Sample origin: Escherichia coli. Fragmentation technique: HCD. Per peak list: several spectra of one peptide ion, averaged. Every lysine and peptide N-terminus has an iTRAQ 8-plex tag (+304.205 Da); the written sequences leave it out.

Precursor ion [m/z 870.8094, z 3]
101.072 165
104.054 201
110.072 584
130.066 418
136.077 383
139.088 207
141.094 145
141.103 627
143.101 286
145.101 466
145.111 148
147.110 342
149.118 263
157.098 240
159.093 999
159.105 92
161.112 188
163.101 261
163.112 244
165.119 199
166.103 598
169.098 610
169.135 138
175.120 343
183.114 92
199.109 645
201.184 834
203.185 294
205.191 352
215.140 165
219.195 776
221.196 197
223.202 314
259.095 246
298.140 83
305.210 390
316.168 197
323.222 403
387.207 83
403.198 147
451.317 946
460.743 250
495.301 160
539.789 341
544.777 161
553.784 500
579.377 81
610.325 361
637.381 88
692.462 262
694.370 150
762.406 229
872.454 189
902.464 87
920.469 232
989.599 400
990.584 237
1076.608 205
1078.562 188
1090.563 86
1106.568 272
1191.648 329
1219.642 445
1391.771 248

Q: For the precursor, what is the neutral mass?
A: (m/z − 1.00728) × 3 = 2609.406 Da.

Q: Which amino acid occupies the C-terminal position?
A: K = lysine.

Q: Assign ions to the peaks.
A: y1 +K 451.317, y2 +Q 579.377, y3 +L 692.462, y6 +PAE 989.599, y6^2 495.301, y10 1391.771, b4 762.406, b6 +AS 920.469, b6^2 460.743, b7 +W 1106.568, b7^2 553.784, b8 +L 1219.642, b8^2 610.325, b10^2 +PA 694.370, b6-H2O 902.464, b7-H2O^2 544.777, a7 1078.562, a8 1191.648, PAE internal 298.140, PAF internal 316.168, SWL internal 387.207, PAFS internal 403.198, immonium Q 101.072, immonium W 159.093, intact tag 305.210

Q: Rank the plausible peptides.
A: RGEDASWLPAFSPAELQK
Estimated confidence: 99%
Close rivals: n/a

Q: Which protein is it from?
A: Pyridoxine 4-dehydrogenase (pdxI, P25906), residues 89 to 106.